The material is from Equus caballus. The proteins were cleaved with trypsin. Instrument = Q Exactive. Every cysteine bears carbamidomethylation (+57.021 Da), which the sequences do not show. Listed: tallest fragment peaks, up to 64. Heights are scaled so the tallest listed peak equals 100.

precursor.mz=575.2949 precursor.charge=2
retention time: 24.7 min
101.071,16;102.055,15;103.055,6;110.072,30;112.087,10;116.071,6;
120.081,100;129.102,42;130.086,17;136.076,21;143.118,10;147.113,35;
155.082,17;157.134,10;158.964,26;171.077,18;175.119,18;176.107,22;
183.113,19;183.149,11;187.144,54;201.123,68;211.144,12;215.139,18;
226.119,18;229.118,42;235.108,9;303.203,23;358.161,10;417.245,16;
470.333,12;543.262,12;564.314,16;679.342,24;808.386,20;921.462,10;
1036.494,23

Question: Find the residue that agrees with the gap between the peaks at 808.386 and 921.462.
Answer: Taking the difference yields 113.076, in agreement with leucine or isoleucine (L/I), residue mass 113.084.

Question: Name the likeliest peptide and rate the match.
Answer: IDLEDFNGVK
Confidence: near certain, 99%
Next best: nothing close

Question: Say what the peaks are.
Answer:
120.081 → immonium F
201.123 → a2
229.118 → b2
129.102 → y1-H2O
147.113 → y1
679.342 → y6
303.203 → y3
1036.494 → y9
808.386 → y7
130.086 → y1-NH3
417.245 → y4
564.314 → y5
102.055 → immonium E
358.161 → internal DLE
921.462 → y8

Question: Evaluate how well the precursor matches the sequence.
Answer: The error is +3.4 ppm, given a calculated m/z of 575.2930.